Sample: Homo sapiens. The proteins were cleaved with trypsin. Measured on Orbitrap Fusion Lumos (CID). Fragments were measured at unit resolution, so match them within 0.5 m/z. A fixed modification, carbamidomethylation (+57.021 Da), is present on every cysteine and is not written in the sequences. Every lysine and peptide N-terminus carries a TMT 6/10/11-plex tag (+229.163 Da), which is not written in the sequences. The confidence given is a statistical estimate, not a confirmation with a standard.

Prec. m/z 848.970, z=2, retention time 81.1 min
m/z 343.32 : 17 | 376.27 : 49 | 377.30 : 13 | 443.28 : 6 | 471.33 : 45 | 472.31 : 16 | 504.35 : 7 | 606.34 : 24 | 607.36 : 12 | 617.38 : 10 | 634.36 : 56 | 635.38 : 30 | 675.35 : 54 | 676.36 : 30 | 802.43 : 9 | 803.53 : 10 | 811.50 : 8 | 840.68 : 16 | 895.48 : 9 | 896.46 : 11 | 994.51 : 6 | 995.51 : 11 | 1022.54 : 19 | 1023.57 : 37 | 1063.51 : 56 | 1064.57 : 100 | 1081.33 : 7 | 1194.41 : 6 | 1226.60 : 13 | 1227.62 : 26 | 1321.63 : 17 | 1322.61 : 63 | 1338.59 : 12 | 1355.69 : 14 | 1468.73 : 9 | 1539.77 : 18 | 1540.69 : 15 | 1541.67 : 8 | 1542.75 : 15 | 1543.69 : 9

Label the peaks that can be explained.
343.32 b1, 376.27 y1, 377.30 y1 M+1, 443.28 a2, 471.33 b2, 472.31 b2 M+1, 606.34 a3, 617.38 b3-17, 634.36 b3, 635.38 b3 M+1, 675.35 y4, 676.36 y4 M+1, 802.43 b5, 895.48 y6, 994.51 a7, 1022.54 b7, 1063.51 y8, 1226.60 y9, 1321.63 b10

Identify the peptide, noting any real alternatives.
LQYPAGYPSDK
P(correct): 0.99
Next best: none

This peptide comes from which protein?
E3 ubiquitin-protein ligase UHRF2 (UHRF2, Q96PU4), residues 635 to 645.